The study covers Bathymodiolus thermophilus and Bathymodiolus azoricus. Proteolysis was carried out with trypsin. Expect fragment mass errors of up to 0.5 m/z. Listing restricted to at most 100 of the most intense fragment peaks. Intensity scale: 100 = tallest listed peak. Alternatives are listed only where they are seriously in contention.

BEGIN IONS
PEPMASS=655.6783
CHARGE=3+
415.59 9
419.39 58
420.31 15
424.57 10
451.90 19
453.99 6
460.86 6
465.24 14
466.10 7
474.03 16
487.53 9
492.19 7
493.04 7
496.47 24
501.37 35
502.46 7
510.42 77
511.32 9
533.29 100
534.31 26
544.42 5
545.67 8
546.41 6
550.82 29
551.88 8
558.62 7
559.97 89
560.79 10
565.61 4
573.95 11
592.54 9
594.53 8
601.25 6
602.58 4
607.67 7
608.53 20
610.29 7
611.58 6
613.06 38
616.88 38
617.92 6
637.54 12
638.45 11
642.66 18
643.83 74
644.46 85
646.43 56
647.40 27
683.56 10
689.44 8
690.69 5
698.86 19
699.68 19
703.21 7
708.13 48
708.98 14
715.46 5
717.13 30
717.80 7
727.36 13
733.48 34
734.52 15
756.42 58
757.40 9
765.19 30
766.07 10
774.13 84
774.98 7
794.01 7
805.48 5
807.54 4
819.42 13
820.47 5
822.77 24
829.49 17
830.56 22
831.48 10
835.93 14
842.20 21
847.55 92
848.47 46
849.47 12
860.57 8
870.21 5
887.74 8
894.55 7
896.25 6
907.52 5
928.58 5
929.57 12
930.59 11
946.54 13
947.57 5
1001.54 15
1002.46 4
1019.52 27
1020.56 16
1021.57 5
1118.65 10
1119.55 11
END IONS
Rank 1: EVADHAPVSIVNSINPFR
Posterior probability: 99%
Also possible: none
Molecular formula: C87H137N25O27; Monoisotopic mass: 1964.0116 Da; Precursor mass error: +0.8 ppm; Neutral mass: 1964.013 Da; Order not shown by the fragments: V2-V8, S9-I10, F17-R18
Annotated peaks: {"533.29": "y4", "847.55": "y7", "559.97": "b11++", "774.13": "b15++", "510.42": "b10++", "419.39": "y3", "646.43": "y5", "848.47": "y7 iso1", "616.88": "b12++", "613.06": "y17+++", "501.37": "b10-H2O++", "733.48": "y6", "717.13": "b14++", "1019.52": "b10", "647.40": "y5 iso1", "822.77": "b16++", "829.49": "y7-H2O", "1020.56": "b10 iso1", "474.03": "y8++", "734.52": "y6 iso1", "1001.54": "b10-H2O", "420.31": "y3 iso1", "946.54": "y8", "819.42": "b8", "929.57": "y8-NH3", "573.95": "y10++", "1118.65": "b11", "820.47": "b8 iso1", "928.58": "y8-H2O", "947.57": "y8 iso1", "715.46": "y6-H2O", "1002.46": "b10-H2O iso1"}